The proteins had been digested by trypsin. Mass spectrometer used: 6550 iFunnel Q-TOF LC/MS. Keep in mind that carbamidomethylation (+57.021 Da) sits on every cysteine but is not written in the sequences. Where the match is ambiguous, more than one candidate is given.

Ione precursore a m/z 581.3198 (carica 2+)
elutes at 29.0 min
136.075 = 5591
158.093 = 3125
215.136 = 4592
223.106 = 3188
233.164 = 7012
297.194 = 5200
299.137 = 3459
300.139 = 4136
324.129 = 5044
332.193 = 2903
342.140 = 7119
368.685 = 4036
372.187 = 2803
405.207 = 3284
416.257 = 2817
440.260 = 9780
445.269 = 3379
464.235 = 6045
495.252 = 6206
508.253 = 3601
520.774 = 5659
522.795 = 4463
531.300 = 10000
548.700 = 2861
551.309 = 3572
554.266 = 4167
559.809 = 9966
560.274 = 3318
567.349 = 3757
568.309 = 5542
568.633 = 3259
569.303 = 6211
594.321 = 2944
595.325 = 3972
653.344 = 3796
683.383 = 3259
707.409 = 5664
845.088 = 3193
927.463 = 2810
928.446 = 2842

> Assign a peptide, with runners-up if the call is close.
[Carbamyl]-GPSGLLVYQGK
ID confidence: strong, 90%

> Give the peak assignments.
ion	m/z
y3	332.193
y4	495.252
y5	594.321
y6	707.409
y10²⁺	531.300
b4	342.140
b6	568.309
y10-NH3²⁺	522.795
b4-H2O	324.129
int(PSGLLV)	567.349
Imm-Y	136.075

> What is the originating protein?
NADH-cytochrome b5 reductase 3 (CYB5R3, P00387), residues 144 to 154.

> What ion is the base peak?
m/z 531.300 is y10²⁺: the last 10 residues (PSGLLVYQGK), charge 2+.

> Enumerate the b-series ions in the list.
b4 and b6.

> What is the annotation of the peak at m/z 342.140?
mz=342.140; ion=b4; description=the first 4 residues (GPSG), charge 1+